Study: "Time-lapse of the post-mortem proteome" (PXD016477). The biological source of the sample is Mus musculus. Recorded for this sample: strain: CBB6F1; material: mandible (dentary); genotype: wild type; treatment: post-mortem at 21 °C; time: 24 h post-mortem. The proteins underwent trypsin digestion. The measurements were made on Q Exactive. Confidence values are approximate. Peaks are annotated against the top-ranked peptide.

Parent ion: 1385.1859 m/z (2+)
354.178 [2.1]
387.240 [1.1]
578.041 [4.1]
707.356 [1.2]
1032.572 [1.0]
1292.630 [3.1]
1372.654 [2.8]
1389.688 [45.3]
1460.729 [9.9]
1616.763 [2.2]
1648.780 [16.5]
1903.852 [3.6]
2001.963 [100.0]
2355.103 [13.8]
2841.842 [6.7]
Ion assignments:
m/z 2001.96: y20
m/z 1389.69: y13
m/z 1648.78: y16
m/z 2355.10: y23
m/z 1460.73: y14
m/z 1903.85: b20-NH3
m/z 1292.63: y12
m/z 1372.65: y13-NH3
m/z 354.18: PQQ internal
Sequence: VPAFPQQPGAQGMAPPGMASLSLETMR
Estimated probability: 60%
Could also be: none of these (confidence 40%)
Observed mass: 2768.357 Da